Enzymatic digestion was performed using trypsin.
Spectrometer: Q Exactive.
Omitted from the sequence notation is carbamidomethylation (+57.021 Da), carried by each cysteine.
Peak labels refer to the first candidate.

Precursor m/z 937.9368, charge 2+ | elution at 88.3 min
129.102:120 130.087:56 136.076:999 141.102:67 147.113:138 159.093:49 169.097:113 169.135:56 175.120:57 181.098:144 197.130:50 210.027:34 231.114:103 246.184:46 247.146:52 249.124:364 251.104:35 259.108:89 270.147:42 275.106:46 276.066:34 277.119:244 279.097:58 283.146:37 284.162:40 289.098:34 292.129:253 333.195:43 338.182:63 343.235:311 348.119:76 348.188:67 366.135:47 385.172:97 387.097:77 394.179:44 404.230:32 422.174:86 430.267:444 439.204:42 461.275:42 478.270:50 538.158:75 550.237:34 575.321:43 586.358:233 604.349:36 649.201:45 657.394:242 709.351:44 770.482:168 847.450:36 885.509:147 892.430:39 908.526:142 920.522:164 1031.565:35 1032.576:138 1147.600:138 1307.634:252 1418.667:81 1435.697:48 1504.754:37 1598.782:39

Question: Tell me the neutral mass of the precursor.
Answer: 1873.859 Da = 2 × (m/z − 1.00728).

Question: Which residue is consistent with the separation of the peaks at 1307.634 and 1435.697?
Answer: Here the gap is 128.063, a match for glutamine (Q) with its residue mass of 128.059.

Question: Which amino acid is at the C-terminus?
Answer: That is lysine (K).

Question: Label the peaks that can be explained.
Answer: 136.08 = immonium Y, 430.27 = y4, 249.12 = a2, 343.24 = y3, 292.13 = internal YQ, 1307.63 = y12, 277.12 = b2, 657.39 = y7, 586.36 = y6, 770.48 = y8, 885.51 = y9, 147.11 = y1, 1032.58 = y10, 1147.60 = y11, 129.10 = y1-18, 259.11 = b2-18, 422.17 = b3-18, 1418.67 = y13-17, 538.16 = internal CDFD, 130.09 = y1-17, 169.14 = internal PV-28, 197.13 = internal PV, 1435.70 = y13, 246.18 = y2, 709.35 = y13-18^2, 284.16 = internal VSP, 550.24 = b4-18, 276.07 = internal CD, 289.10 = internal QC

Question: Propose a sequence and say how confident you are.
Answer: EFYQCDFDIAGVSPVK
ID confidence: high, 99%
Lower-ranked matches: n/a

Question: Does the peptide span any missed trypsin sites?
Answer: No, none.

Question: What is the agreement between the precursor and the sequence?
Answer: Theory gives m/z 937.9351; the error is then +1.8 ppm.

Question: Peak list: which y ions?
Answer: y1, y2, y3, y4, y6, y7, y8, y9, y10, y11, y12 and y13.

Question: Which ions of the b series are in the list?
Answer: b2.